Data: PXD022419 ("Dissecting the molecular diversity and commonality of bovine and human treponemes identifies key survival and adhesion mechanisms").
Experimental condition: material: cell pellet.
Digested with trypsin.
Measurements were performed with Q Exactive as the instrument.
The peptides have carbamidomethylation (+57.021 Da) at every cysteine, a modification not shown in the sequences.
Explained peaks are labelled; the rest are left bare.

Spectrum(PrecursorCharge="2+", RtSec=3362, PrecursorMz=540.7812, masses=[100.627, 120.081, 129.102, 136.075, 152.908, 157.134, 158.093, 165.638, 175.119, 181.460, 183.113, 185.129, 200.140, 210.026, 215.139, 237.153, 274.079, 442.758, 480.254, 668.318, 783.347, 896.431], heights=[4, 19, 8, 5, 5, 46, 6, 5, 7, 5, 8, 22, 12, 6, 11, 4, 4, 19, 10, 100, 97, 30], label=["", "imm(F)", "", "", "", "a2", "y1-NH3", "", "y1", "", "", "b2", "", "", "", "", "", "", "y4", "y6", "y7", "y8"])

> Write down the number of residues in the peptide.
10 residues.

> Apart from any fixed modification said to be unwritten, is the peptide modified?
Modifications to report: none.

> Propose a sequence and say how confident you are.
LAIDGMFTGR
Probability correct: 99%

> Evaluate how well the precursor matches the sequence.
The computed m/z is 540.7790; the error is therefore +4.1 ppm.

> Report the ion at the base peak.
The signal at m/z 668.318 corresponds to y6, namely the last 6 residues (GMFTGR), charge 1+.

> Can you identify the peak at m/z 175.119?
The annotation at m/z 175.119 is y1, which stands for the last residue (R), charge 1+.

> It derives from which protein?
Outer membrane protein assembly factor BamA (HMPREF9195_01345, A0AA87NRY2, Treponema medium), residues 695 to 704.